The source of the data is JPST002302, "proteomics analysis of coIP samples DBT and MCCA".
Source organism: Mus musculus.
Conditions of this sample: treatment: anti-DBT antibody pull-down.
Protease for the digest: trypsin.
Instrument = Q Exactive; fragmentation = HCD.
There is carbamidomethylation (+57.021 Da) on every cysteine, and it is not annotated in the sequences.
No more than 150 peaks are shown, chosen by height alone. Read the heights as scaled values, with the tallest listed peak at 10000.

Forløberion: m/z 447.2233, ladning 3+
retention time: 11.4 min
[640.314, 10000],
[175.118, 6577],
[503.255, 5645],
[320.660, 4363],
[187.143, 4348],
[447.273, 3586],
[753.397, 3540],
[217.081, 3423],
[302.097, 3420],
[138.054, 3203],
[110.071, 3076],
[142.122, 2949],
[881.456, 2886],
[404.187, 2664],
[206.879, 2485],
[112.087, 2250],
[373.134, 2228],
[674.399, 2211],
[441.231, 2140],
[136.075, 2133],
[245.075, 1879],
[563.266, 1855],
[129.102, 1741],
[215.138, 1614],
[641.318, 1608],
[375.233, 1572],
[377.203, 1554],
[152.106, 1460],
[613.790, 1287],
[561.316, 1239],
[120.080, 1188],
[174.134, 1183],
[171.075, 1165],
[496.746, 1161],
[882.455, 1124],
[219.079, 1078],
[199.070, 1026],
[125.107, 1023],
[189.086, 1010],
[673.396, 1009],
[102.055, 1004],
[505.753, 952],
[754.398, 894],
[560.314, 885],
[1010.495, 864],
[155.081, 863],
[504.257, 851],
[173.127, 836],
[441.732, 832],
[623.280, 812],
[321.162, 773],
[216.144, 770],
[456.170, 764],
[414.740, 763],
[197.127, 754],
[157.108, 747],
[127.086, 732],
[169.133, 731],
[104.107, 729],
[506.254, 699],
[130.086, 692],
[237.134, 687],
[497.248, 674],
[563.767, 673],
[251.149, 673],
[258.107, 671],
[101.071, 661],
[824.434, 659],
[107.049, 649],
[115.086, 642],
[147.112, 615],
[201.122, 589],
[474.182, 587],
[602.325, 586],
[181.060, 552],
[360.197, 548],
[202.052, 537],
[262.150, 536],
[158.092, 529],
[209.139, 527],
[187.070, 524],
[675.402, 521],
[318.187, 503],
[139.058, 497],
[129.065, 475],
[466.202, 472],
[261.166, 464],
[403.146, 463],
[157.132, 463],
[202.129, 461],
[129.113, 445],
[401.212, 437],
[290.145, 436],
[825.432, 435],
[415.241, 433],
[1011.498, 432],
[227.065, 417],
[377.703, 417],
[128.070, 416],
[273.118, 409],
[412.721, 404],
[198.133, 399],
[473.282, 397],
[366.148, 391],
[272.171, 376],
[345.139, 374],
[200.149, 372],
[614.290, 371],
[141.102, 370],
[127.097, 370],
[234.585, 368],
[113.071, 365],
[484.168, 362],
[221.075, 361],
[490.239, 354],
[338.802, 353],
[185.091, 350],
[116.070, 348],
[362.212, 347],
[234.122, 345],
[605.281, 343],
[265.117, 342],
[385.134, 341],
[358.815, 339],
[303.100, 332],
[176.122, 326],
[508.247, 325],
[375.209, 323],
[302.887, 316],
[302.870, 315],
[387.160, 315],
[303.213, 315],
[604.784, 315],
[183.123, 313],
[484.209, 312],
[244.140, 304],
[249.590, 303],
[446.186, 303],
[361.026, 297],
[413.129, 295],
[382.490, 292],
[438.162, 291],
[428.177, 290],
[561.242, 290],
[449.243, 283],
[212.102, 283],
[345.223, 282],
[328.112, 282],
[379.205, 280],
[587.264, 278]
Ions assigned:
ion	m/z
internal GA-CO	101.07
imm E	102.06
imm H	110.07
imm R-NH3	112.09
internal GA	129.07
imm R	129.11
y1-H2O+	157.11
y1-NH3+	158.09
y1+	175.12
y1+ 13C	176.12
internal EG	187.07
a2+	187.14
internal TD-CO	189.09
b2-H2O+	197.13
internal TD-H2O	199.07
internal HV-CO	209.14
b2+	215.14
internal TD	217.08
internal DE-H2O	227.07
internal HV	237.13
internal DE	245.08
internal IH	251.15
internal EGA	258.11
y2-NH3+	273.12
y2+	290.15
internal DEG	302.10
internal DEG 13C	303.10
y5++	320.66
y5++ 13C	321.16
internal DEGA	373.13
y6++	377.20
y6++ 13C	377.70
internal GAIH	379.21
y3-NH3+	387.16
internal TDEG	403.15
y3+	404.19
y7++	412.72
y8++	441.23
y8++ 13C	441.73
internal HVND	466.20
y9-H2O++	496.75
y9-H2O++ 13C	497.25
y4+	503.26
y4+ 13C	504.26
y9++	505.75
y9++ 13C	506.25
y10++	563.27
y10++ 13C	563.77
b6+	587.26
y11-H2O++	604.78
y11-NH3++	605.28
y11++	613.79
y11++ 13C	614.29
y5+	640.31
y5+ 13C	641.32
y6+	753.40
y6+ 13C	754.40
y7+	824.43
y7+ 13C	825.43
y8+	881.46
y8+ 13C	882.46
y9+	1010.50
y9+ 13C	1011.50
What it could be:
1) LTDEGAIHVNDR (0.99)
Calculated mass: 1338.6528 Da
Error: -3.5 ppm
Matched intensity: 60%
Cleavages seen: 11 of 11
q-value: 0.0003
From protein: SEC24 homolog B, COPII coat complex component (Sec24b, Q80ZX0)
Position in protein: 1110-1121
Observed mass: 1338.648 Da